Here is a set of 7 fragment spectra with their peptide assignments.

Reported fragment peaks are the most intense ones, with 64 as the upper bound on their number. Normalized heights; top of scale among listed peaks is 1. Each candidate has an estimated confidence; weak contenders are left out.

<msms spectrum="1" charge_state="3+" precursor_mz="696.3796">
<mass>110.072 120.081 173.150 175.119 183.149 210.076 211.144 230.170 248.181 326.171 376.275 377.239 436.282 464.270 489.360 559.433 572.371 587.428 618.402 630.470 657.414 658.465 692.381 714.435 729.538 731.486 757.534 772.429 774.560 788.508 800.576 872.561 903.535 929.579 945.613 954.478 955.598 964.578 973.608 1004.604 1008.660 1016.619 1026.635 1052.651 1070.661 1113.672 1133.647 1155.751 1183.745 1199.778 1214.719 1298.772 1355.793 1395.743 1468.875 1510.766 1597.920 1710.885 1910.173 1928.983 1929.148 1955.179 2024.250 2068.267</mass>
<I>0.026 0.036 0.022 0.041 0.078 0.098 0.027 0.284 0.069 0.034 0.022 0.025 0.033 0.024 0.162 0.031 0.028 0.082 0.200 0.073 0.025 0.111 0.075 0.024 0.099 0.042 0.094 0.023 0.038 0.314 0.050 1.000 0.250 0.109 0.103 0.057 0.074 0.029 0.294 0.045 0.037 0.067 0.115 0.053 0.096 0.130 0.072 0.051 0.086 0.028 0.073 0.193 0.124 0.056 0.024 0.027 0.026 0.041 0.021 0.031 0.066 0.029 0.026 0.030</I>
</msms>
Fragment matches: y1 +R = 175.119, y7 = 1004.604, y8 +E = 1133.647, y10 +FD = 1395.743, y11 +D = 1510.766, y13 +SI = 1710.885, b1 +[+229.1629]-F = 377.239, b2 +S = 464.270, b4 +ID = 692.381, b6 +FD = 954.478, y3-NH3 = 572.371, Imm-F = 120.081, cleaved tag = 230.170
Putative IDs:
- [+229.1629]-FSIDFDESQSIGK[+229.1629]R (0.90)

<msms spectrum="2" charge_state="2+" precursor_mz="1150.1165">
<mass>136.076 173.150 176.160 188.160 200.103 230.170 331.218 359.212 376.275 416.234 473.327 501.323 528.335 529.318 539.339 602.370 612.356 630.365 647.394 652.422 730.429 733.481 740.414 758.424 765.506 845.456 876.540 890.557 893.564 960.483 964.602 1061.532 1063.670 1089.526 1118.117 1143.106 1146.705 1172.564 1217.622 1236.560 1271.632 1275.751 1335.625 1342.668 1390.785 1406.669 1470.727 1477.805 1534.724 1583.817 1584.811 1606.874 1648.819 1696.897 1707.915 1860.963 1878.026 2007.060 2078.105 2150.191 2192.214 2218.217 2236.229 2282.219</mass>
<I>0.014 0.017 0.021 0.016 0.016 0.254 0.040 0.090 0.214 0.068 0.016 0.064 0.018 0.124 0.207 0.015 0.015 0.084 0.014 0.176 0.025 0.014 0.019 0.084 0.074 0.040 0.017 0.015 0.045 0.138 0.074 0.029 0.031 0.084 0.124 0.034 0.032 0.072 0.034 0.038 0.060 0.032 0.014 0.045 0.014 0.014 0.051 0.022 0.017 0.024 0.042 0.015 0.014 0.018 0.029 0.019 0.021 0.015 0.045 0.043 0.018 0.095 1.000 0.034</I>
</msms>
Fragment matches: y1 +K[+229.1629] = 376.275, y2 +Y = 539.339, y3 +L = 652.422, y4 +I = 765.506, y5 +Q = 893.564, y6 +A = 964.602, y7 +V = 1063.670, b1 +[+229.1629]-E = 359.212, b2 +G = 416.234, b3 +L = 529.318, b4 +T = 630.365, b5 +Q = 758.424, b6 +S = 845.456, b7 +D = 960.483, b8 +E = 1089.526, b9 +M[+15.9949] = 1236.560, b10 +V = 1335.625, b11 +A = 1406.669, b12 +Q = 1534.724, y5-NH3 = 876.540, y8-CH4SO = 1146.705, y9-CH4SO = 1275.751, y10-CH4SO = 1390.785, y11-CH4SO = 1477.805, b4-H2O = 612.356, b5-H2O = 740.414, b9-CH4SO = 1172.564, b10-CH4SO = 1271.632, b11-CH4SO = 1342.668, b12-CH4SO = 1470.727, b13-CH4SO = 1583.817, b14-CH4SO = 1696.897, a1 = 331.218, a3 = 501.323, a4 = 602.370, a5 = 730.429, a8 = 1061.532, precursor-CH4SO++ = 1118.117, AQ internal = 200.103, Imm-Y = 136.076, cleaved tag = 230.170, b13-CH4SO isotope = 1584.811
Putative IDs:
- [+229.1629]-EGLTQSDEM[+15.9949]VAQILYK[+229.1629] (0.99)

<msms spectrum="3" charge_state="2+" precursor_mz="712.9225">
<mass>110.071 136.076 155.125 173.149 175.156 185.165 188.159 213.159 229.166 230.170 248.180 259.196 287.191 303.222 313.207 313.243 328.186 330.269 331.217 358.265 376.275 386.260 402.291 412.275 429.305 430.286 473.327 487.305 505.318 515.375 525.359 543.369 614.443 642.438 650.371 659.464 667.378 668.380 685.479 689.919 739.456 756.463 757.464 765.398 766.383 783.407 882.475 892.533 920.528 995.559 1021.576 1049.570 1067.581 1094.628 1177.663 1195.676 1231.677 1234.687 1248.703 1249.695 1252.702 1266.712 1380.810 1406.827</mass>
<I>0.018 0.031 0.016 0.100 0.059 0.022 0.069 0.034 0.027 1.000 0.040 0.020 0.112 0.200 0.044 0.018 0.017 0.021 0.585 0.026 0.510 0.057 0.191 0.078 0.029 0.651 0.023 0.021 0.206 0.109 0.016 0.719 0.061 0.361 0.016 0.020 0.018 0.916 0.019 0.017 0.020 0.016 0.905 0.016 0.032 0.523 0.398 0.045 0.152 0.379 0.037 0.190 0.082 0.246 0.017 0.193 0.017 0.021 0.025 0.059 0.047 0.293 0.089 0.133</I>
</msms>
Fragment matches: y1 +K[+229.1629] = 376.275, y2 +E = 505.318, y3 +Y = 668.380, y4 +D = 783.407, y5 +V = 882.475, y6 +L = 995.559, y7 +V = 1094.628, b1 +[+229.1629]-T = 331.217, b2 +V = 430.286, b3 +L = 543.369, b4 +V = 642.438, b5 +D = 757.464, b6 +Y = 920.528, b7 +E = 1049.570, y1-H2O = 358.265, y2-H2O = 487.305, y3-H2O = 650.371, y4-H2O = 765.398, y4-NH3 = 766.383, b2-H2O = 412.275, b3-H2O = 525.359, b5-H2O = 739.456, a1 = 303.222, a2 = 402.291, a3 = 515.375, a4 = 614.443, a6 = 892.533, a7 = 1021.576, VL-CO internal = 185.165, VL internal = 213.159, LVD internal = 328.186, Imm-Y = 136.076, cleaved tag = 230.170
Putative IDs:
- [+229.1629]-TVLVDYEK[+229.1629] (0.99)

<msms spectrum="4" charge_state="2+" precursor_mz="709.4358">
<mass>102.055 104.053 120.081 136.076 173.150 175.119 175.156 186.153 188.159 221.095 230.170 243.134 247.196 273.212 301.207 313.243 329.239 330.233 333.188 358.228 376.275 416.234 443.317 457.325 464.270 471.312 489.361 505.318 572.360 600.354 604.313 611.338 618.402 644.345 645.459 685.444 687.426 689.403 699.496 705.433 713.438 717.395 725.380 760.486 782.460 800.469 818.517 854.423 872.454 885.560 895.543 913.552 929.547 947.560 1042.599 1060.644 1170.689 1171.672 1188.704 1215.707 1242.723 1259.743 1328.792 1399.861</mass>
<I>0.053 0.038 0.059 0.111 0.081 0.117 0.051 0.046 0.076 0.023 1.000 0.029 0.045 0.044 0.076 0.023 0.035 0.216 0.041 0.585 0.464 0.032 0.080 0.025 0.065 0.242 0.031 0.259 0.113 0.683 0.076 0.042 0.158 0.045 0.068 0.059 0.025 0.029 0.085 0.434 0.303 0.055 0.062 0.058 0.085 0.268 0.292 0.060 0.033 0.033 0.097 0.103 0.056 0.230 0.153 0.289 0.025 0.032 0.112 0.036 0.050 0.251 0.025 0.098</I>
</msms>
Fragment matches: y1 +K[+229.1629] = 376.275, y2 +E = 505.318, y3 +I = 618.402, y4 +S = 705.433, y5 +I = 818.517, y6 +E = 947.560, y7 +L = 1060.644, b1 +[+229.1629]-Q = 358.228, b2 +L = 471.312, b3 +E = 600.354, b4 +I = 713.438, b5 +S = 800.469, b6 +I = 913.552, b7 +E = 1042.599, y4-H2O = 687.426, y6-H2O = 929.547, b5-H2O = 782.460, b6-H2O = 895.543, a1 = 330.233, a2 = 443.317, a3 = 572.360, a4 = 685.444, a6 = 885.560, LE internal = 243.134, Imm-E = 102.055, cleaved tag = 230.170
Putative IDs:
- [+229.1629]-QLEISIEK[+229.1629] (0.99)

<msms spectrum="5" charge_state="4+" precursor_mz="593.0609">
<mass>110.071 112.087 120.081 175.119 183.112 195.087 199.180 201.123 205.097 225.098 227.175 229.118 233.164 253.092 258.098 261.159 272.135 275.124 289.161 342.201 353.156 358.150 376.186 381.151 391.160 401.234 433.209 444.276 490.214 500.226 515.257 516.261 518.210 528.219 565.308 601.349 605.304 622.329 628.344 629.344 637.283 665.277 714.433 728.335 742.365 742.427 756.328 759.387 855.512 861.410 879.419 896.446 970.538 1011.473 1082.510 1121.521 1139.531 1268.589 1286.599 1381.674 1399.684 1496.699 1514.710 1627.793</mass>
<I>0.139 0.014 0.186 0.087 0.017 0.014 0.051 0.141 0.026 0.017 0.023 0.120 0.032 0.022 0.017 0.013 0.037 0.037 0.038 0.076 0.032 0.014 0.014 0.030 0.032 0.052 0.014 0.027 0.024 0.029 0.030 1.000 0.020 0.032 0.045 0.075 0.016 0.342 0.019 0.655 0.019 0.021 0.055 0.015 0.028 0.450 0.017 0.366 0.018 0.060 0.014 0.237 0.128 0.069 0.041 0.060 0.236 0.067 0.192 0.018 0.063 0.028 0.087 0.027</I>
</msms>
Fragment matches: y1 +R = 175.119, y2 +N = 289.161, y4 +YI = 565.308, y5 +G = 622.329, y6 +H = 759.387, y7 +H = 896.446, y8 +D = 1011.473, y9 +A = 1082.510, y10 +G = 1139.531, y11 +F = 1286.599, y12 +L = 1399.684, y13 +D = 1514.710, y14 +I = 1627.793, b2 +[+229.1629]-GN = 401.234, b3 +D = 516.261, b4 +I = 629.344, b5 +L = 742.427, b6 +I = 855.512, b7 +D = 970.538, y2-NH3 = 272.135, y5-NH3 = 605.304, y6-NH3 = 742.365, y7-NH3 = 879.419, y10-H2O = 1121.521, y11-H2O = 1268.589, y12-H2O = 1381.674, y13-H2O = 1496.699, a4 = 601.349, a5 = 714.433, HG internal = 195.087, IL-CO internal = 199.180, DI-CO internal = 201.123, FG internal = 205.097, DH-CO internal = 225.098, IL internal = 227.175, DI internal = 229.118, LF-CO internal = 233.164, DH internal = 253.092, LF internal = 261.159, HH internal = 275.124, DIL internal = 342.201, HGY internal = 358.150, DLF internal = 376.186, GADH internal = 381.151, FGAD internal = 391.160, DLFG internal = 433.209, Imm-H = 110.071, Imm-R-NH3 = 112.087, Imm-F = 120.081
Putative IDs:
- [+229.1629]-GNDILIDLFGADHHGYINR (0.99)

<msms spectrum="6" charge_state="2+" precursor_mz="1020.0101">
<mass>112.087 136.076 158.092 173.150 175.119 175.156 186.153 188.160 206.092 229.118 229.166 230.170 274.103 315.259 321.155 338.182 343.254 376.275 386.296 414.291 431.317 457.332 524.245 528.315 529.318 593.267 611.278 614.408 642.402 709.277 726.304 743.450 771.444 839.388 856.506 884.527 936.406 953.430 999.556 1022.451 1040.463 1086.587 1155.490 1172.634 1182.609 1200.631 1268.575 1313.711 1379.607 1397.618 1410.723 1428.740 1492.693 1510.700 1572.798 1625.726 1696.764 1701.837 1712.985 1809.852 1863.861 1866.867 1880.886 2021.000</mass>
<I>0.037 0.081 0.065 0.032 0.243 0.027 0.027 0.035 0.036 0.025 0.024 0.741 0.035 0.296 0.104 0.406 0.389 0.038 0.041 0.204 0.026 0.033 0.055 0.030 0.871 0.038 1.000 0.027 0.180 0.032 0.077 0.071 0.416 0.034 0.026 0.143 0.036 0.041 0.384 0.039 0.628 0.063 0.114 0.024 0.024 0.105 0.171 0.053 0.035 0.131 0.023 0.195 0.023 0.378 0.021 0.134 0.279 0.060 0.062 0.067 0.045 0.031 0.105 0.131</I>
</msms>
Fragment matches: y1 +R = 175.119, y2 +Y = 338.182, y4 +GE = 524.245, y5 +S = 611.278, y6 +D = 726.304, y7 +L = 839.388, y8 +N = 953.430, y9 +S = 1040.463, y10 +D = 1155.490, y11 +L = 1268.575, y12 +E = 1397.618, y13 +L = 1510.700, y14 +D = 1625.726, y15 +A = 1696.764, b1 +[+229.1629]-I = 343.254, b2 +A = 414.291, b3 +D = 529.318, b4 +L = 642.402, b5 +E = 771.444, b6 +L = 884.527, b7 +D = 999.556, b8 +S = 1086.587, b9 +N = 1200.631, b10 +L = 1313.711, b11 +D = 1428.740, b13 +SG = 1572.798, b14 +E = 1701.837, y1-NH3 = 158.092, y2-NH3 = 321.155, y5-H2O = 593.267, y6-NH3 = 709.277, y8-NH3 = 936.406, y9-H2O = 1022.451, y12-H2O = 1379.607, y13-H2O = 1492.693, b9-H2O = 1182.609, b11-H2O = 1410.723, a1 = 315.259, a2 = 386.296, a4 = 614.408, a5 = 743.450, a9 = 1172.634, DL internal = 229.118, SGE internal = 274.103, Imm-R-NH3 = 112.087, Imm-Y = 136.076, cleaved tag = 230.170
Putative IDs:
- [+229.1629]-IADLELDSNLDSGEYR (0.99)

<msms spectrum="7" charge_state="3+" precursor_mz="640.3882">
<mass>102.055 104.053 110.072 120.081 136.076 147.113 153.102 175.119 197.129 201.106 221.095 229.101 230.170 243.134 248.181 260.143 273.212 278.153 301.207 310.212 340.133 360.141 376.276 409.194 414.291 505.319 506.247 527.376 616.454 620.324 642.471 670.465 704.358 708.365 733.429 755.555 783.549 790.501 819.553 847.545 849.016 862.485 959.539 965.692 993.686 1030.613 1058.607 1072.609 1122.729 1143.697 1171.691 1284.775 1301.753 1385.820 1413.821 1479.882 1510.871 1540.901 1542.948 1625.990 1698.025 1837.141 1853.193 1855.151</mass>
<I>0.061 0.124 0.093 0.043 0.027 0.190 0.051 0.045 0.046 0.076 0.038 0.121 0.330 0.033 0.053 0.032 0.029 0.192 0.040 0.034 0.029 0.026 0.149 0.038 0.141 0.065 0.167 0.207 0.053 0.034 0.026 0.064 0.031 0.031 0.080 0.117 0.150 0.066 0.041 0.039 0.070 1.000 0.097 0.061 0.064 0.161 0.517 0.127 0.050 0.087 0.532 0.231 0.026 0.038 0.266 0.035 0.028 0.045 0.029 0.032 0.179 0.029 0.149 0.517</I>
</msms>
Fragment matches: y1 +K[+229.1629] = 376.276, y2 +E = 505.319, y4 +DL = 733.429, y7 +PIE = 1072.609, y9 +K[+229.1629]L = 1542.948, b3 +[+229.1629]-M[+15.9949]K[+229.1629]L = 847.545, b7 = 1301.753, b2-CH4SO = 670.465, b3-CH4SO = 783.549, b5-CH4SO = 993.686, b6-CH4SO = 1122.729, b9-CH4SO = 1479.882, a3 = 819.553, Imm-E = 102.055, Imm-M = 104.053, cleaved tag = 230.170
Putative IDs:
- [+229.1629]-M[+15.9949]K[+229.1629]LPIEDLEK[+229.1629] (0.99)

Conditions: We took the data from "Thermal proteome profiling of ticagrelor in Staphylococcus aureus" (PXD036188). Organism: Staphylococcus aureus. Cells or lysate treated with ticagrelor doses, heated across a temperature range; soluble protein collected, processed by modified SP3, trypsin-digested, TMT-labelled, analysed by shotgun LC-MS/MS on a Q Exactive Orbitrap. Enzymatic digestion was performed using trypsin. Note that the instrument was Q Exactive.